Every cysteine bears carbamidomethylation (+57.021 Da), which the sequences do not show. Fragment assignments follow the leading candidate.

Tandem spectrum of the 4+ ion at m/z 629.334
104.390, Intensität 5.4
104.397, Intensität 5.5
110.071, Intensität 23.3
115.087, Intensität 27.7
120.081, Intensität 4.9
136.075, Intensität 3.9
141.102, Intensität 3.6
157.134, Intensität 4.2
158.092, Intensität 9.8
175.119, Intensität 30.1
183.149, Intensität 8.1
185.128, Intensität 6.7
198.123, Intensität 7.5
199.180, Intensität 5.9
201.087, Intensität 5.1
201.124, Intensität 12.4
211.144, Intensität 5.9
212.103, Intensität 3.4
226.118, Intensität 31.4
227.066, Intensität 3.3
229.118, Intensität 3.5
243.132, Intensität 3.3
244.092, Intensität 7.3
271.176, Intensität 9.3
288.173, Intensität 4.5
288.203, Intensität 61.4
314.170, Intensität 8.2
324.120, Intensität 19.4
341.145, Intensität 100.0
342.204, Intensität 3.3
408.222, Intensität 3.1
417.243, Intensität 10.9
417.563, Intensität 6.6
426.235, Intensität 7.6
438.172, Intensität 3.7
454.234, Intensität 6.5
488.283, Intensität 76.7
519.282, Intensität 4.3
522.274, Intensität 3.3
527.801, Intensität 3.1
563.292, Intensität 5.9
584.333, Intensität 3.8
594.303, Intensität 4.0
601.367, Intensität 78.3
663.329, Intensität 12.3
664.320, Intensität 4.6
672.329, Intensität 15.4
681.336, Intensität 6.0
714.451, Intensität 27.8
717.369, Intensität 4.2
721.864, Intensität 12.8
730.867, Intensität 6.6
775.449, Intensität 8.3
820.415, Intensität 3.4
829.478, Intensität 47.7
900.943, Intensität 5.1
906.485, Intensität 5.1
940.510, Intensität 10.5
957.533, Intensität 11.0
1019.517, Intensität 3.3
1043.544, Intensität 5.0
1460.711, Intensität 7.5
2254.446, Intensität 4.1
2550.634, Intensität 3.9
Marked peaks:
m/z 175.12: y(1) +R
m/z 288.20: y(2) +I
m/z 417.24: y(3) +E
m/z 488.28: y(4) +A
m/z 601.37: y(5) +L
m/z 714.45: y(6) +L
m/z 829.48: y(7) +D
m/z 957.53: y(8) +Q
m/z 527.80: y(9)^2 +P
m/z 211.14: b(2) +LP
m/z 426.24: b(4) +NT
m/z 563.29: b(5) +H
m/z 775.45: b(7) +LV
m/z 906.49: b(8) +M
m/z 1043.54: b(9) +H
m/z 522.27: b(9)^2
m/z 594.30: b(11)^2 +GS
m/z 681.34: b(13)^2 +SS
m/z 730.87: b(14)^2 +V
m/z 900.94: b(17)^2 +PQD
m/z 158.09: y(1)-17
m/z 271.18: y(2)-17
m/z 584.33: y(5)-17
m/z 940.51: y(8)-17
m/z 519.28: y(9)-17^2
m/z 408.22: b(4)-18
m/z 672.33: b(13)-18^2
m/z 721.86: b(14)-18^2
m/z 183.15: a(2)
m/z 157.13: int LA-28
m/z 185.13: int LA
m/z 198.12: int PQ-28
m/z 201.09: int AE
m/z 201.12: int DL-28
m/z 212.10: int PN
m/z 226.12: int PQ
m/z 229.12: int DL
m/z 243.13: int EI
m/z 244.09: int QD
m/z 314.17: int LAE
m/z 341.15: int PQD
m/z 342.20: int DLL
m/z 110.07: immonium H
Top hit: LPNTHLVMHGSSSVPQDLLAEIR
Confidence in the match: 99%
Elemental formula: C109H180N32O34S | Theoretical neutral mass: 2513.3060 Da | Source protein: Fructose-1,6-bisphosphate aldolase (fba, A0ABR4R8W4) | Location: 224-246 | Neutral mass: 2513.307 Da | Residues whose order the peaks leave open: L1-P2, N3-T4, L6-V7, G10-S11

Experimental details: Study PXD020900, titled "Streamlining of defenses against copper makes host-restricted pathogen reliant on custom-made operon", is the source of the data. The specimen is from Bordetella bronchiseptica. Conditions of this sample: material: cells; medium: Stainer-Scholte medium. The proteins underwent trypsin digestion. The mass spectrometer was Q Exactive.